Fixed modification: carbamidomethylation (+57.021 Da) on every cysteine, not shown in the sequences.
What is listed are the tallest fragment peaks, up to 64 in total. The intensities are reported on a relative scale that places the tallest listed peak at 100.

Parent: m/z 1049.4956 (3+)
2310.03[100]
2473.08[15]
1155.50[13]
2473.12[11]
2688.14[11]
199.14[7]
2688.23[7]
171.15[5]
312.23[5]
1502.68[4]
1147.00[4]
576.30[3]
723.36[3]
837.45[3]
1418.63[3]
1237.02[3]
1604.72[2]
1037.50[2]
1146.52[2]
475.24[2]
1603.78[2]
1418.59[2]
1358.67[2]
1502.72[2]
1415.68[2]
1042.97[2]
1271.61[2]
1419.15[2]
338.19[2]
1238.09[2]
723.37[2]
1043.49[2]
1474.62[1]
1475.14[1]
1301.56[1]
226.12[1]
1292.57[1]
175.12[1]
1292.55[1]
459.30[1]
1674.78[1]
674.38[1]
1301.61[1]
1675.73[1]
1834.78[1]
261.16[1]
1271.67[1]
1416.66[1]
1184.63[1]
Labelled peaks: 171.15 = a_2, 175.12 = y_1, 199.14 = b_2, 226.12 = internal PQ, 261.16 = internal LF, 312.23 = b_3, 338.19 = y_2, 459.30 = b_4, 475.24 = y_3, 576.30 = y_4, 674.38 = b_6, 723.36 = y_5, 837.45 = b_7, 1037.50 = y_8, 1042.97 = y_18++, 1043.49 = parent-H2O+++, 1146.52 = y_20-H2O++, 1147.00 = y_20-NH3++, 1155.50 = y_20++, 1237.02 = y_21++, 1271.61 = y_10, 1292.57 = y_22-NH3++, 1358.67 = y_11, 1415.68 = y_12, 1502.72 = y_13, 1674.78 = y_15, 1834.78 = y_16, 2310.03 = y_20, 2473.08 = y_21, 2688.14 = y_23
Top candidate: VVLFSQYPQYSCATSGSSFNSIFTHYR 99%
Modified residues: only the fixed ones | Intensity explained: 81% | Cleavages seen: 18 of 26 | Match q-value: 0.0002 | Order not shown by the fragments: S5-Q6, P8-Q9, Y10-S11, A13-T14, S18-F19, N20-I22

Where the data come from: The sample was taken from Drosophila melanogaster. Affinity purification coupled to mass spectrometry was used to identify proteins associated with four Polycomb Response Element DNA-binding factors (Combgap, Psq, Zeste and Adf1) in Drosophila. Nuclear extracts from S2 cells were immunoprecipitated with polyclonal antibodies against each factor or with non-immune rabbit IgG as a control, each in triplicate. Recorded for this sample: strain: S2 cells; material: nuclear extract; extract: immunoprecipitation eluate. Proteolysis: trypsin. Mass spectrometer used: Orbitrap Fusion Lumos.